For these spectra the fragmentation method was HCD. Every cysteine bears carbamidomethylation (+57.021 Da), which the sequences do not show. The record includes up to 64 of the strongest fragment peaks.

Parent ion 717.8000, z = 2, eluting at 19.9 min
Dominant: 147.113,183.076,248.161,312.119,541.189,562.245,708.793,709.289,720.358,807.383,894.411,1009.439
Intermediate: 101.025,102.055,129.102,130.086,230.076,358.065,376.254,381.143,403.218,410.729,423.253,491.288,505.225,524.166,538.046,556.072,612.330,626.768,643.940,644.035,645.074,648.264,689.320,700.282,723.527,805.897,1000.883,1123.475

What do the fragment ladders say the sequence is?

Converting the precursor at m/z 717.8000 (2+) to neutral mass gives 1433.585 Da.

y-ion ladder, read starting at the C-terminus, from H2O plus a proton (19.018):
y1 147.113: +128.095 = K
y2 248.161: +101.048 = T
y3 376.254: +128.093 = K
y? 720.358: +344.104 = a stretch that the mass alone does not identify
y? 807.383: +87.025 = S
y? 894.411: +87.028 = S
y? 1009.439: +115.028 = D
y? 1123.475: +114.036 = N
Last y -> MH+ (whole peptide): 311.12 = a stretch that the mass alone does not identify

b ions, from the N-terminus, starting at a proton (1.007):
b? 183.076: +182.069 = a stretch that the mass alone does not identify
b? 312.119: +129.043 = E
b? 541.189: +229.070 = maybe D + N; order not shown

Combined: <gap 182.069>ENDSS<gap 344.104>KTK. These steps give only the mass of each gap.

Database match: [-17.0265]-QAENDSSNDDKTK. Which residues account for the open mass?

The gap of 182.069 is [-17.0265]-QA, calculated 182.069.
The gap of 344.104 is NDD, calculated 344.097.
Whole peptide: calculated 1433.591 Da, measured 1433.585.

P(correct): 99%
Identified fragments:
709.289	parent-NH3 2+
894.411	y8
708.793	parent-H2O 2+
541.189	b5
807.383	y7
1009.439	y9
248.161	y2
562.245	y10 2+
147.113	y1
312.119	b3
183.076	b2
720.358	y6
626.768	y11 2+
129.102	y1-H2O
376.254	y3
505.225	y9 2+
1123.475	y10
130.086	y1-NH3
102.055	immonium E
230.076	int. ND
524.166	b5-NH3